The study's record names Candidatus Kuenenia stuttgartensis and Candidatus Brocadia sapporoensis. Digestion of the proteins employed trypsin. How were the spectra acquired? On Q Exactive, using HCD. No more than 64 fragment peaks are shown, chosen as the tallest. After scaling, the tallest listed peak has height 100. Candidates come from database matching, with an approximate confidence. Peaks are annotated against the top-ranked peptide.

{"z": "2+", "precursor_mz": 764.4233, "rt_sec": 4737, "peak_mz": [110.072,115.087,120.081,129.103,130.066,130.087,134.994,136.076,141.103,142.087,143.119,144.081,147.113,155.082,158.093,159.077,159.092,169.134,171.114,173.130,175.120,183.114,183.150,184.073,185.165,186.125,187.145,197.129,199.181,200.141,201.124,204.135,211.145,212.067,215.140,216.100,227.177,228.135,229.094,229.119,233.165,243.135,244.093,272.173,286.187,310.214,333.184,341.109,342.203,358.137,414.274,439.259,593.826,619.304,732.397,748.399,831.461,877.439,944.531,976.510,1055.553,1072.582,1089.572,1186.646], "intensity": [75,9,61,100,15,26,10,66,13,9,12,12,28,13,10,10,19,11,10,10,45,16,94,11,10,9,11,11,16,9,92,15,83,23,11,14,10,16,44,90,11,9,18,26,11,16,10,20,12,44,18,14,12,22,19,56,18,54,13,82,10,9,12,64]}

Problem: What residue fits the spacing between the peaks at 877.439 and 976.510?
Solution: For a gap of 99.071, the match is valine (V), with residue mass 99.068.

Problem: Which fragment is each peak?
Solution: {"a2": 201.124, "b2": 229.119, "y9": 976.510, "y11": 1186.646, "y7": 748.399, "y8": 877.439, "y1": 175.120, "internal PIV": 310.214, "b4": 439.259, "b3": 342.203, "y11^2": 593.826, "y1-NH3": 158.093, "y10-NH3": 1072.582}

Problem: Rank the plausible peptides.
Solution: DLLPIVEGTTVNTR, probability 99%

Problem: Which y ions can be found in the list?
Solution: y1, y7, y8, y9 and y11.

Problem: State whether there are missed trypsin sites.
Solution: None.

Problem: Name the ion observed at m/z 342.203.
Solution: The peak at m/z 342.203 is assigned to b3, which represents the first 3 residues (DLL), charge 1+.